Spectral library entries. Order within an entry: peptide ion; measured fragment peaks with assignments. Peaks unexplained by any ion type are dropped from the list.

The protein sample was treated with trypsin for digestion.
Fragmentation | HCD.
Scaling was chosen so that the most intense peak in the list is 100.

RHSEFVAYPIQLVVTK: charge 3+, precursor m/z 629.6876
moz 120.08, height 8, annotation immonium F
moz 129.10, height 14, annotation y1-H2O
moz 136.07, height 55, annotation immonium Y
moz 147.11, height 7, annotation y1
moz 183.15, height 19, annotation int. PI-CO
moz 201.12, height 7, annotation int. VT
moz 211.14, height 8, annotation int. PI
moz 255.62, height 5, annotation b4++
moz 329.16, height 17, annotation b5++
moz 339.20, height 13, annotation int. PIQ
moz 378.70, height 22, annotation b6++
moz 414.21, height 29, annotation b7++
moz 446.30, height 7, annotation y4
moz 449.29, height 30, annotation y8++
moz 510.25, height 8, annotation b4
moz 530.82, height 6, annotation y9++
moz 551.35, height 16, annotation int. PIQLV
moz 559.38, height 7, annotation y5
moz 657.31, height 38, annotation b5
moz 670.42, height 7, annotation y6-NH3
moz 687.43, height 26, annotation y6
moz 756.38, height 25, annotation b6
moz 800.51, height 11, annotation y7
moz 827.41, height 100, annotation b7
moz 897.58, height 83, annotation y8
moz 990.48, height 36, annotation b8
moz 1060.63, height 12, annotation y9
Probability: 99%

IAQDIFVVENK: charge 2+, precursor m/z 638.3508
moz 101.07, height 15, annotation immonium Q
moz 120.08, height 42, annotation immonium F
moz 129.10, height 25, annotation y1-H2O
moz 147.11, height 33, annotation y1
moz 157.13, height 34, annotation a2
moz 185.13, height 30, annotation b2
moz 261.16, height 100, annotation y2
moz 313.18, height 19, annotation b3
moz 372.19, height 36, annotation y3-H2O
moz 390.20, height 31, annotation y3
moz 428.21, height 30, annotation b4
moz 489.26, height 56, annotation y4
moz 537.29, height 39, annotation y9-H2O++
moz 735.40, height 93, annotation y6
moz 848.48, height 22, annotation y7
moz 963.51, height 76, annotation y8
moz 1015.53, height 41, annotation b9
moz 1091.59, height 35, annotation y9
moz 1162.60, height 49, annotation y10
Probability: 99%